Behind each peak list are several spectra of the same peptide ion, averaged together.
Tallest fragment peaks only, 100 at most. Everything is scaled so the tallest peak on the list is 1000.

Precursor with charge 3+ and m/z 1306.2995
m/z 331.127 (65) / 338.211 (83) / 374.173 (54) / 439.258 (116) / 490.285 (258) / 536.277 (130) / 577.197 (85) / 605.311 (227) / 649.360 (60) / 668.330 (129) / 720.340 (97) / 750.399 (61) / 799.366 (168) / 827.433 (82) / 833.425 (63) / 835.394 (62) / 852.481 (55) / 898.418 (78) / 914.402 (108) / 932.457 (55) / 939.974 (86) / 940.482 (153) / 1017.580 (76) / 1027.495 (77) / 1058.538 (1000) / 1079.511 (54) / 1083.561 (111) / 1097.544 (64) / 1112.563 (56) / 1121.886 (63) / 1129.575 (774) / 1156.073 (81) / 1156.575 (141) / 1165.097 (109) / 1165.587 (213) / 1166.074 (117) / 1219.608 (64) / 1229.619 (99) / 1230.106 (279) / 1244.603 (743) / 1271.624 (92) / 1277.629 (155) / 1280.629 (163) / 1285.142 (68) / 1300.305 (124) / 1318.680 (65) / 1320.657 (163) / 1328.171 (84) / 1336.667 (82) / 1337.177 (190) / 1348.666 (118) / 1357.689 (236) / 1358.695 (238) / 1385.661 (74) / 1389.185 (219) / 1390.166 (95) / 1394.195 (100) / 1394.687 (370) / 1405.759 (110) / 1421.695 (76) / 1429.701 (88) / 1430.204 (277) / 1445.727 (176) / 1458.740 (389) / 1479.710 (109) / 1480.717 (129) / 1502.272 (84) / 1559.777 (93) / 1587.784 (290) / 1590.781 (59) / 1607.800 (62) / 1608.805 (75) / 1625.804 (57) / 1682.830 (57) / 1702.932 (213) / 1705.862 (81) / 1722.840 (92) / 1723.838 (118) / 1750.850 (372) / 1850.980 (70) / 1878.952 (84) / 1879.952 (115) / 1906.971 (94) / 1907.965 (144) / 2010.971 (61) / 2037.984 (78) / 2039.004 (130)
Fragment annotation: 490.29 is y4 | 605.31 is y5 +D | 720.34 is y6 +D | 833.43 is y7 +I | 1058.54 is y9 +PQ | 1129.58 is y10 +A | 1244.60 is y11 +D | 1357.69 is y12 +I | 1458.74 is y13 +T | 1587.78 is y14 +E | 1750.85 is y15 +Y | 1878.95 is y16 +K | 939.97 is y16^2 | 1097.54 is y19^2 +ALM | 338.21 is b3 +Q[Gln->pyro-Glu]LL | 439.26 is b4 +T | 1480.72 is b13 | 1608.81 is b14 +K | 1723.84 is b15 +D | 1907.97 is b17 +AL | 2039.00 is b18 +M | 1165.59 is b20^2 +KY | 1230.11 is b21^2 +E | 1280.63 is b22^2 +T | 1337.18 is b23^2 +I | 1394.69 is b24^2 +D | 1430.20 is b25^2 +A | 1112.56 is y10-NH3 | 536.28 is b5-H2O | 1590.78 is b14-H2O | 1156.58 is b20-H2O^2 | 1271.62 is b22-H2O^2 | 1328.17 is b23-H2O^2 | 1385.66 is b24-H2O^2 | 1421.70 is b25-NH3^2 | 1879.95 is a17 | 2010.97 is a18 | 1300.31 is p-H2O^3 | 940.48 is y16^2 isotope | 1166.07 is b20^2 isotope | 1358.70 is y12 isotope
Hits:
#1 Q[Gln->pyro-Glu]LLTDN[Deamidated]MDILHAMKDALMKYETIDAPQIDDLMAR [0.99]
Modifications: cyclisation to pyroglutamate on Q1 and deamidation on N6; Molecular formula: C169H274N42O56S4; Calculated mass: 3915.8767 Da; Matched intensity: 66%; Protein match: ATP-dependent zinc metalloprotease FtsH (ftsH, P0AAI3); Residues: 562-595

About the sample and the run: The sample was taken from Escherichia coli. For these spectra the fragmentation method was HCD.